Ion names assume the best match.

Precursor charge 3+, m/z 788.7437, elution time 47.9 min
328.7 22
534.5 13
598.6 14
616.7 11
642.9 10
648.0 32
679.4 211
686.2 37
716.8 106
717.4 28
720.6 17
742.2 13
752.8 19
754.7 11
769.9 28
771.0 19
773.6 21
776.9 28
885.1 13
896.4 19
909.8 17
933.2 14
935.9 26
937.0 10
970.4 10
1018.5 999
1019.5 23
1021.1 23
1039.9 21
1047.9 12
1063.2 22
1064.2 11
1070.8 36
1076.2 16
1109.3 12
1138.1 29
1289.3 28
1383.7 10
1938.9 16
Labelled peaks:
ion	m/z
y10	1070.8
y18^2+	1018.5
y18^3+	679.4
y19^3+	717.4
b11^2+	648.0
b12^2+	716.8
Top hit: TNIPFM[+15.9949]FNVITHPIFVSGDAK
Estimated probability: 90%
Monoisotopic mass: 2363.1984 Da
Error: +4.6 ppm

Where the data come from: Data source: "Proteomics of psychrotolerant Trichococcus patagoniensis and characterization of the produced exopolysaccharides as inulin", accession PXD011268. The origin of the sample is Trichococcus patagoniensis. Sample details: strain: DSM 18806T; material: cells; treatment: growth at 30 °C; extract: French press lysate, in-gel tryptic digest; fraction: gel slice d. Protein cleavage by trypsin. Instrument: LTQ Orbitrap; fragmentation: CID. The fragment scans are low resolution (about ±0.5 m/z).